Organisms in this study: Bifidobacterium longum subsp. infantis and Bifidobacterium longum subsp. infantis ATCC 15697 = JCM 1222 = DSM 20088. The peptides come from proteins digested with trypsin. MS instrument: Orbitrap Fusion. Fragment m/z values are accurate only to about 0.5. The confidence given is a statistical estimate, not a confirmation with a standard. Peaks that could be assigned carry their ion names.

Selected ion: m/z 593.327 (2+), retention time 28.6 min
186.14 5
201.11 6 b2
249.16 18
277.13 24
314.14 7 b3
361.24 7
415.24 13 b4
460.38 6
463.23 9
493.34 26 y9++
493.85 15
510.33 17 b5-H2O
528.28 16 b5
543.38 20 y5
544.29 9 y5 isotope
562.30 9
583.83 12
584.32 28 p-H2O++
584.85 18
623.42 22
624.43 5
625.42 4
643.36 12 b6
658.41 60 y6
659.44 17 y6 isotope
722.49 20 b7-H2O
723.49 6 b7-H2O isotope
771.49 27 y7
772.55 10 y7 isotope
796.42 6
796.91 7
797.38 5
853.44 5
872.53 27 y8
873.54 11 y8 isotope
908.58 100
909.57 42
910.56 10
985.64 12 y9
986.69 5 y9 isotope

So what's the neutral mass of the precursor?
1184.639 Da, from (m/z − 1.00728) × 2.

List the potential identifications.
AELTIDPASIR
Confidence: very strong, 99%
Alternatives: none found

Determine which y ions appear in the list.
y5, y6, y7, y8 and y9.

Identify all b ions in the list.
b2, b3, b4, b5 and b6.